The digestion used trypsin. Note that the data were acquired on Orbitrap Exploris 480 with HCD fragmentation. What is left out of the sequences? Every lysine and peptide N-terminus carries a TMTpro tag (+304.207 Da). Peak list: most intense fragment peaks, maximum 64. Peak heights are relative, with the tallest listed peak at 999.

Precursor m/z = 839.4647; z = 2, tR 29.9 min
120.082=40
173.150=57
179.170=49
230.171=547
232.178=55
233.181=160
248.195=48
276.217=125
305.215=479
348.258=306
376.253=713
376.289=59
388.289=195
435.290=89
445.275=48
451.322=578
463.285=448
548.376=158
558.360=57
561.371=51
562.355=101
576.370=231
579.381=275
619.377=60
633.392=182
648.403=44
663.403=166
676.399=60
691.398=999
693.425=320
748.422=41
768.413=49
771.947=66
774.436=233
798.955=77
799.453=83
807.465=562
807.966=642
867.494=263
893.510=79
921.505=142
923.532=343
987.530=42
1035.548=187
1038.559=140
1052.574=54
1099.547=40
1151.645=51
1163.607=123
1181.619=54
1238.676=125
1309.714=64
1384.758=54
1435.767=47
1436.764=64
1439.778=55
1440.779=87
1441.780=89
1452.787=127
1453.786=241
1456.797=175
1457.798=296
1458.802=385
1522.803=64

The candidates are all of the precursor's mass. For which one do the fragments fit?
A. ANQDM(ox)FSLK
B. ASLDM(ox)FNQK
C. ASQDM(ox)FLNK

B = ASLDM(ox)FNQK. Match counts for b and y ions: 2 for A, 9 for B and 3 for C.

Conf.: 99%
Matched peaks:
  120.08 imm. F
  305.22 intact tag
  348.26 a1
  376.25 b1
  435.29 a2
  445.28 b2-H2O
  451.32 y1
  463.29 b2
  548.38 a3
  558.36 b3-H2O
  561.37 y2-H2O
  562.36 y2-NH3
  576.37 b3
  579.38 y2
  663.40 a4
  676.40 y3-NH3
  691.40 b4
  693.43 y3
  774.44 b5-CH4SO
  807.47 precursor-CH4SO^2
  807.97 precursor-CH4SO^2 13C
  921.51 b6-CH4SO
  923.53 y5-CH4SO
  987.53 y5
  1035.55 b7-CH4SO
  1038.56 y6-CH4SO
  1099.55 b7
  1151.65 y7-CH4SO
  1163.61 b8-CH4SO
  1238.68 y8-CH4SO